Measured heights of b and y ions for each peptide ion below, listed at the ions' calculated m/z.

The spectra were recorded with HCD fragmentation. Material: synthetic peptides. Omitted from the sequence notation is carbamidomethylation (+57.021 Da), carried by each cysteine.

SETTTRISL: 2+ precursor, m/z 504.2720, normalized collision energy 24
132.102=7.0 y1;217.082=59.0 b2;219.134=20.0 y2;318.130=12.0 b3;332.218=3.0 y3;
338.667=2.0 b6^2+;395.209=2.0 b7^2+;396.235=11.0 y7^2+;419.177=1.0 b4;438.725=8.0 b8^2+;
460.756=2.0 y8^2+;488.319=5.0 y4;589.367=17.0 y5;676.326=8.0 b6;690.414=31.0 y6;
789.410=22.0 b7;791.462=100.0 y7;876.442=9.0 b8

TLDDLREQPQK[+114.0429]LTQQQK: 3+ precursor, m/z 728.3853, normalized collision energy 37
147.113=61.0 y1;215.139=81.0 b2;275.171=40.0 y2;330.166=14.0 b3;403.230=21.0 y3;
486.243=10.0 b8^2+;531.289=38.0 y4;606.838=15.0 y9^2+;632.336=98.0 y5;714.378=33.0 b6;
745.420=60.0 y6;843.421=37.0 b7;869.982=19.0 y13^2+;971.479=100.0 b8;985.008=27.0 y15^2+;
987.558=38.0 y7;1196.591=51.0 b10;1212.670=17.0 y9

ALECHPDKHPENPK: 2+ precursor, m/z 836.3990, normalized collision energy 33
185.128=27.0 b2;244.166=77.0 y2;358.208=53.0 y3;584.304=100.0 y5;599.802=20.0 y10^2+;
611.261=43.0 b5;657.798=14.0 b11^2+;679.817=16.0 y11^2+;714.820=37.0 b12^2+;744.338=22.0 y12^2+;
823.340=25.0 b7;849.458=27.0 y7;951.435=27.0 b8;1061.537=85.0 y9;1314.590=14.0 b11;
1428.632=13.0 b12

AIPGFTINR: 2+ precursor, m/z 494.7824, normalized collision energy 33
175.119=5.0 y1;185.128=6.0 b2;289.162=4.0 y2;325.685=1.0 y5^2+;402.246=9.0 y3;
402.722=100.0 y7^2+;503.294=25.0 y4;650.362=29.0 y5;707.383=73.0 y6;804.436=46.0 y7

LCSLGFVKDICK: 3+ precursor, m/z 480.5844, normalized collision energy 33
147.113=29.0 y1;274.122=36.0 b2;307.143=60.0 y2;332.178=7.0 y5^2+;361.154=20.0 b3;
381.713=9.0 y6^2+;420.228=33.0 y3;455.247=11.0 y7^2+;483.758=70.0 y8^2+;510.763=2.0 b9^2+;
531.260=2.0 b5;535.254=47.0 y4;540.299=35.0 y9^2+;583.816=98.0 y10^2+;663.349=62.0 y5;
663.831=100.0 y11^2+;762.418=48.0 y6;905.491=2.0 b8;909.486=19.0 y7;966.508=89.0 y8;
1020.518=12.0 b9;1079.592=15.0 y9;1166.624=4.0 y10

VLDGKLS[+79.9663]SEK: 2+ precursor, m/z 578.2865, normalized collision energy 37
147.113=100.0 y1;213.160=58.0 b2;276.155=10.0 y2;328.187=13.0 b3;363.187=16.0 y3;
414.697=10.0 y7^2+;472.210=13.0 y8^2+;530.186=9.0 y4;943.413=27.0 y8

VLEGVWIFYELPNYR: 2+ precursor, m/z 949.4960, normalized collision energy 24
175.119=6.0 y1;213.160=19.0 b2;342.202=8.0 b3;399.224=21.0 b4;498.292=29.0 b5;
549.278=84.0 y4;662.362=33.0 y5;684.372=31.0 b6;791.405=26.0 y6;797.456=21.0 b7;
944.524=11.0 b8;954.468=54.0 y7;1101.536=100.0 y8;1107.587=4.0 b9;1214.620=50.0 y9;
1236.630=14.0 b10;1400.700=94.0 y10;1556.790=13.0 y12

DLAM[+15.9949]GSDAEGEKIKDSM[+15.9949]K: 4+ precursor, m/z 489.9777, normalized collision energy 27
147.113=7.6 y1;229.118=47.0 b2;300.155=12.1 b3;351.187=4.5 y9^3+;381.180=7.6 y3;
394.201=1.5 y10^3+;417.880=7.6 y11^3+;447.191=4.5 b4;456.222=4.5 y12^3+;485.233=4.5 y13^3+;
496.207=3.0 y4;504.240=19.7 y14^3+;526.276=43.9 y9^2+;553.252=47.0 y15^3+;576.931=95.5 y16^3+;
590.798=25.8 y10^2+;624.302=4.5 y5;626.316=22.7 y11^2+;667.301=1.5 b13^2+;683.830=19.7 y12^2+;
706.271=7.6 b7;727.346=9.1 y13^2+;737.386=3.0 y6;755.856=100.0 y14^2+;777.308=1.5 b8;
829.374=4.5 y15^2+;865.481=1.5 y7

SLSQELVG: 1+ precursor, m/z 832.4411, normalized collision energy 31
175.108=8.0 y2;201.123=57.0 b2;288.155=14.0 b3;288.192=3.0 y3;416.214=20.0 b4;
545.257=100.0 b5;658.341=32.0 b6;757.409=6.0 b7